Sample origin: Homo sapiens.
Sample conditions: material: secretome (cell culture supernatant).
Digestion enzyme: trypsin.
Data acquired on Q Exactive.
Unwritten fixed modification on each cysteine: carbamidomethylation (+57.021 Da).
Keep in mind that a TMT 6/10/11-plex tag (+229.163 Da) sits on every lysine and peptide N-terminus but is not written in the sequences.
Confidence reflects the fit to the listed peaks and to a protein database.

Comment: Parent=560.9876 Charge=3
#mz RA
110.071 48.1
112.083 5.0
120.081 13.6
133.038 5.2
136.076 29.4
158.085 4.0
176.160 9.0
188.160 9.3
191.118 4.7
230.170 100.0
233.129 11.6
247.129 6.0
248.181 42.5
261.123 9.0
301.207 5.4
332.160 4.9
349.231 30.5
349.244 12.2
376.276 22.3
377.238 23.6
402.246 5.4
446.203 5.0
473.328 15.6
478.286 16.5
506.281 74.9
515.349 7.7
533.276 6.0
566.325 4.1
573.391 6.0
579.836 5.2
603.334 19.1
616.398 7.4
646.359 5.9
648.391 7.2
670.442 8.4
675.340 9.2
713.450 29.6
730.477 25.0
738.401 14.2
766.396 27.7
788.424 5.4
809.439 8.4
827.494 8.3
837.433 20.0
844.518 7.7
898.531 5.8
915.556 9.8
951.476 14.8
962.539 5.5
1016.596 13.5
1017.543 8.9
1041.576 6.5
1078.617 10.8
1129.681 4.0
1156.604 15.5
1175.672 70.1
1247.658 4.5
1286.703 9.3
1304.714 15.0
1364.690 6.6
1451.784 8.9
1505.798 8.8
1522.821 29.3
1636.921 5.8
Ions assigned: {"y4": 730.477, "y5 +N": 844.518, "y6 +A": 915.556, "y7 +Y": 1078.617, "y8 +P": 1175.672, "y9 +E": 1304.714, "b1 +F": 377.238, "b2 +E": 506.281, "b3 +P": 603.334, "b4 +Y": 766.396, "b5 +A": 837.433, "b6 +N": 951.476, "y2-NH3": 515.349, "y3-NH3": 616.398, "y4-NH3": 713.450, "y5-NH3": 827.494, "y6-NH3": 898.531, "y9-H2O": 1286.703, "a1": 349.244, "a2": 478.286, "a4": 738.401, "a5": 809.439, "int PY-CO": 233.129, "int PY": 261.123, "int PYA": 332.160, "int PYAN": 446.203, "immonium F": 120.081, "immonium Y": 136.076, "cleaved tag": 230.170}
Best match: FEPYANPTKR
Estimated probability: 0.99
Modified residues: only the fixed ones
Formula: C72[13C]8H123N17[15N]2O20
Calculated monoisotopic mass: 1679.9401 Da
Precursor error: +0.5 ppm
Backbone bonds with an ion: 6 of 9
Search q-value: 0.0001